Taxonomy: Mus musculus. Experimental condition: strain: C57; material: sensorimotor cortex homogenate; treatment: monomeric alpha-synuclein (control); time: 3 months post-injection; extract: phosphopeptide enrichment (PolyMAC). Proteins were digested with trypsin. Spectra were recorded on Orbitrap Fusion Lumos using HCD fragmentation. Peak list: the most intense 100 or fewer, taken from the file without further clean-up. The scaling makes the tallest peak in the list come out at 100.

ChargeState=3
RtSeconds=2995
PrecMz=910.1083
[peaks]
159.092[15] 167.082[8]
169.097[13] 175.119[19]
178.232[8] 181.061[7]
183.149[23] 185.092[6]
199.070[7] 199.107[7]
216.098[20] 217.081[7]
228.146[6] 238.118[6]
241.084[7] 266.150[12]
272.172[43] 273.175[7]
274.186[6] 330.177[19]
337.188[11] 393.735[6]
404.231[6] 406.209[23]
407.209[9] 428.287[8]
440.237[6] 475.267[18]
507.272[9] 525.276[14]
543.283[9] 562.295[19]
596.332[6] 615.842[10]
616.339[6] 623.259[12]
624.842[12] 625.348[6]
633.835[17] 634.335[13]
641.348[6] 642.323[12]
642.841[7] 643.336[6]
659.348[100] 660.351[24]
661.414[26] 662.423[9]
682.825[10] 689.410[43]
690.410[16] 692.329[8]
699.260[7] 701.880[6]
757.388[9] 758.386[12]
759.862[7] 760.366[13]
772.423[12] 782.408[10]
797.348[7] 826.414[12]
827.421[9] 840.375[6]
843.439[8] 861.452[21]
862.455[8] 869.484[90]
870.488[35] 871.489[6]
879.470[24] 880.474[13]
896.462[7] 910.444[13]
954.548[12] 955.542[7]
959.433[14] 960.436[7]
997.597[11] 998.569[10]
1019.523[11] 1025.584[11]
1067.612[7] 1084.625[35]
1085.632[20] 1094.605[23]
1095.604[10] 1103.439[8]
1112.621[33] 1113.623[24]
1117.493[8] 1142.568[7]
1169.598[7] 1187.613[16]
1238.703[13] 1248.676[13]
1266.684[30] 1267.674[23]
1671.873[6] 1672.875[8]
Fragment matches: {"175.119": "y1 +R", "272.172": "y2 +P", "543.283": "y5 +PSS", "782.408": "y8 +PAA", "879.470": "y9 +P", "440.237": "y9(2+)", "1117.493": "y11 +AS[Phospho]", "228.146": "b2 +RA", "689.410": "b7", "393.735": "b8(2+) +P", "954.548": "b10 +PA", "1025.584": "b11 +A", "525.276": "y5-18", "861.452": "y9-18", "1019.523": "y11-98", "1187.613": "y13-98", "642.841": "y14-98(2+)", "682.825": "y14-18(2+)", "759.862": "y16-18(2+)", "1094.605": "b12-98", "596.332": "b13-98(2+)", "1248.676": "b14-98", "624.842": "b14-98(2+)", "661.414": "a7", "997.597": "a11", "266.150": "int APP", "337.188": "int PPAA", "273.175": "y2 isotope", "625.348": "b14-98(2+) isotope", "662.423": "a7 isotope", "690.410": "b7 isotope", "862.455": "y9-18 isotope", "880.474": "y9 isotope", "1095.604": "b12-98 isotope"}
Top hit: RAPPGPLPPAAS[Phospho]PGPPAAS[Phospho]PPAAPSSPR
Probability correct: 85%
Runners-up: RAPPGPLPPAAS[Phospho]PGPPAASPPAAPSS[Phospho]PR [15%]
Error: +3.5 ppm; Share of listed intensity explained: 32%; Cleavages seen: 11 of 27; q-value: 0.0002; Protein: Potassium/sodium hyperpolarization-activated cyclic nucleotide-gated channel 2 (Hcn2, O88703); Protein positions: 732-759; Protein's organism: Mus musculus; Neutral mass: 2727.303 Da; Residues whose order the peaks leave open: R1-A2, P3-L7, P9-A10, S12-A17, A18-S19, P21-A23, P24-S26